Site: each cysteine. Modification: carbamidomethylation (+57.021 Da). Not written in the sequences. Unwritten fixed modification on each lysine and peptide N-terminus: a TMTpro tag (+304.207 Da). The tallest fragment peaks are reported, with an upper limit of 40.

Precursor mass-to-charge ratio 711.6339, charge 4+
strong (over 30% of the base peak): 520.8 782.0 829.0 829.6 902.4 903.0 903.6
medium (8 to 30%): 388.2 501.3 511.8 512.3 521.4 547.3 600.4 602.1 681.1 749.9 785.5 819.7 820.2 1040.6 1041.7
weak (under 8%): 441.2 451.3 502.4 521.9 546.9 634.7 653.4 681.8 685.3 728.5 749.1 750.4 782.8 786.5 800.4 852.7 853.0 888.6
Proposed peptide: ALVLSNGHCLETGFPSAGQVIVNR [90%]
Error: -0.7 ppm | Intensity explained: 44% | Backbone bonds with an ion: 9 of 23 | From protein: Serine protease (KY5_7358c, A0A291QLI5) | Residues: 81-104 | Taxon: Streptomyces formicae | Observed mass: 2842.506 Da | Order not shown by the fragments: A1-E11, P15-A17, V22-R24
Fragment matches: 388.2 (y3), 501.3 (y4), 502.4 (y4 iso1), 520.8 (y10++), 600.4 (y5), 728.5 (y6), 749.9 (b11++), 785.5 (y7), 786.5 (y7 iso1), 800.4 (b12++), 820.2 (b13-H2O++), 829.0 (b13++), 903.0 (b14++), 1040.6 (y10), 1041.7 (y10 iso1)

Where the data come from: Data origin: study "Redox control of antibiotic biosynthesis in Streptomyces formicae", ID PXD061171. organism=Streptomyces formicae. Sample details: material: whole-cell biomass; medium: SFM agar; time: 5 days growth. Digestion was done with trypsin. Recorded with CID fragmentation (instrument: Orbitrap Eclipse). MS2 resolution: low (0.5 m/z tolerance).